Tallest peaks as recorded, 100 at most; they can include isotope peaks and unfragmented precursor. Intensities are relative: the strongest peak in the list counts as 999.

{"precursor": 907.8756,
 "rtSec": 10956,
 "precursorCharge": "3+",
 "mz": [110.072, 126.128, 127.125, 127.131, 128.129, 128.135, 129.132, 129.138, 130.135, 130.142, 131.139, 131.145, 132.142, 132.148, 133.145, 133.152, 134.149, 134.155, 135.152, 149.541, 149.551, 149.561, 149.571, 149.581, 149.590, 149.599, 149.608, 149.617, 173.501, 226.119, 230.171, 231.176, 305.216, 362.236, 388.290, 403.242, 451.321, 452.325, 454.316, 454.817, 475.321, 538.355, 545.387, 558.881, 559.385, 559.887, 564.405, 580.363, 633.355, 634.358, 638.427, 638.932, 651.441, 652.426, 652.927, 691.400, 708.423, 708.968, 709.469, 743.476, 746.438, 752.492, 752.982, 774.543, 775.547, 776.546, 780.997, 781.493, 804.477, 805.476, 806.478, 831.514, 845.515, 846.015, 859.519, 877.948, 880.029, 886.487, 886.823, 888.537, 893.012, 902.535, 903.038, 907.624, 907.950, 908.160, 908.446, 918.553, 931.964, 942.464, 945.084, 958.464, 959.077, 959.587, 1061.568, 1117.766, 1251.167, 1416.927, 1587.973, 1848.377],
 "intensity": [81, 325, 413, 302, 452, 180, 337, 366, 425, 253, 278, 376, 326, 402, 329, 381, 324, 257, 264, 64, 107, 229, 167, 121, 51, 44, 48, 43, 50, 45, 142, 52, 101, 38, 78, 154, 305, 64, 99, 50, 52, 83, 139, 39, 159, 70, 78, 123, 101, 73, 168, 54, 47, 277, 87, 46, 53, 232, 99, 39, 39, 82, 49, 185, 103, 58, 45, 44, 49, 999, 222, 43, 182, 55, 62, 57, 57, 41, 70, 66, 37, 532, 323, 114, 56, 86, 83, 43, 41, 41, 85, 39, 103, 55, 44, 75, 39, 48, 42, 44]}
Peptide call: [TMTpro]-GIK[TMTpro]PIWISGENIPQEK[TMTpro], 0.99
Modified residues: a TMTpro tag on the N-terminus, a TMTpro tag on K3 and a TMTpro tag on K16
Chemical formula: C107[13C]21H208N24[15N]6O33
Error: +0.1 ppm
Explained intensity: 74%
Bond coverage: 13 of 15
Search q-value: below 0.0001
Labelled peaks: 126.128 (reporter ion), 127.125 (reporter ion), 127.131 (reporter ion), 128.129 (reporter ion), 128.135 (reporter ion), 129.132 (reporter ion), 129.138 (reporter ion), 130.135 (reporter ion), 130.142 (reporter ion), 131.139 (reporter ion), 131.145 (reporter ion), 132.142 (reporter ion), 132.148 (reporter ion), 133.145 (reporter ion), 133.152 (reporter ion), 134.149 (reporter ion), 134.155 (reporter ion), 135.152 (reporter ion), 226.119 (internal-PQ), 305.216 (cleaved tag), 362.236 (b1), 403.242 (y4++), 451.321 (y1), 452.325 (y1 isotope), 454.316 (b3++), 454.817 (b3++ isotope), 475.321 (b2), 559.385 (b5++), 559.887 (b5++ isotope), 580.363 (y2), 652.426 (b6++), 652.927 (b6++ isotope), 691.400 (y3-NH3), 708.423 (y3), 708.968 (b7++), 709.469 (b7++ isotope), 743.476 (b8-H2O++), 780.997 (b9++), 781.493 (b9++ isotope), 805.476 (y4), 806.478 (y4 isotope), 845.515 (b10++), 846.015 (b10++ isotope), 902.535 (b11++), 903.038 (b11++ isotope), 918.553 (y5), 959.077 (b12++), 959.587 (b12++ isotope), 1117.766 (b5), 1416.927 (b7)
Looks chimeric with: [TMTpro]-NVDLLSDM[Oxidation]VQEHDEPILK[TMTpro] [z=3] - 564.405 (y2), 633.355 (b3), 746.438 (b4), 774.543 (y4), 859.519 (b5)

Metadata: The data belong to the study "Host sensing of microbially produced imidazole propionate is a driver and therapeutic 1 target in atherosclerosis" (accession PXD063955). The specimen is from Mus musculus. Digestion enzyme: trypsin. Spectra were acquired by HCD fragmentation; the instrument was Orbitrap Fusion.